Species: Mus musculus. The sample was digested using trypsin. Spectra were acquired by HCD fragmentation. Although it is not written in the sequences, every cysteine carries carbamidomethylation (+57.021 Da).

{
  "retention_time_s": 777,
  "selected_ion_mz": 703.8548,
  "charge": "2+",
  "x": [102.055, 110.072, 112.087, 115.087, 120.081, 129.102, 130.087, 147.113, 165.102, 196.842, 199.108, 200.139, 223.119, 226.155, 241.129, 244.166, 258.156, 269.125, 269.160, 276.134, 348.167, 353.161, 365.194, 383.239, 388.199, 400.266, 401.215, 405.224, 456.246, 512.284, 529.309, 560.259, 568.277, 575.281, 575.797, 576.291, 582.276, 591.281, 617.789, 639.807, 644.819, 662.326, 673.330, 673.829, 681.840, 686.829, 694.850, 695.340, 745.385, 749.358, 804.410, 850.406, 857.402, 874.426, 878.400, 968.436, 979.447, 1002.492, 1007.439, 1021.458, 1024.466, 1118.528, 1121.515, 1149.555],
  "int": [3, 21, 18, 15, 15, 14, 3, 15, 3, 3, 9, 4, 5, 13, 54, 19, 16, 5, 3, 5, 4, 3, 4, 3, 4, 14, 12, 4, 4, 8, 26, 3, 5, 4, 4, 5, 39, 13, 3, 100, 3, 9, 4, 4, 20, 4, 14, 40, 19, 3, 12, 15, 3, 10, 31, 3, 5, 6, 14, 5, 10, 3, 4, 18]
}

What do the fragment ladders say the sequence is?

Given a precursor m/z of 703.8548 and a charge of 2+, the neutral mass equals 1405.695 Da.

The y ions, taken from the C-terminus, build up from water plus a proton (19.018):
y1 147.113: +128.095 = K
y2 244.166: +97.053 = P
y3 400.266: +156.100 = R
y4 529.309: +129.043 = E
y6 745.385: +216.076 = a mass that would fit D + T, or E + S
y7 874.426: +129.041 = E
y8 1002.492: +128.066 = Q
y9 1149.555: +147.063 = F
Last y ion to whole peptide (MH+): 257.15 = a mass that would fit E + K, or R + T

b series, read from the N-terminus, beginning at a proton (1.007):
b2 258.156: +257.149 = a mass that would fit E + K, or R + T
b3 405.224: +147.068 = F
b5 662.326: +257.102 = a mass that would fit A + W, or C(+57.02) + P, or E + Q
b6 749.358: +87.032 = S
b7 878.400: +129.042 = E
b8 1007.439: +129.039 = E
How far from the last b ion to MH+ minus water? 381.25 = a gap (residues unknown)

These singly charged ions give only part of the sequence: (257.149 Da)FQESEERPK.

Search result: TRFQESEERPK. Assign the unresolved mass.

Gap 257.149 -> TR (257.149)
Whole peptide: calculated 1405.695 Da, measured 1405.695.

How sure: confident, 99%
What each peak is: E immonium (102.055), R-17 immonium (112.087), F immonium (120.081), y1-18 (129.102), y1-17 (130.087), y1 (147.113), y2-18 (226.155), b2-17 (241.129), y2 (244.166), b2 (258.156), internal FQ (276.134), y3-17 (383.239), b3-17 (388.199), y3 (400.266), b3 (405.224), y4-17 (512.284), y4 (529.309), y9^2 (575.281), b9^2 (582.276), y10-17^2 (644.819), b5 (662.326), p-18^2 (694.850), p-17^2 (695.340), y6 (745.385), b6 (749.358), a7 (850.406), y7-17 (857.402), y7 (874.426), b7 (878.400), a8 (979.447), y8 (1002.492), b8 (1007.439), y9 (1149.555)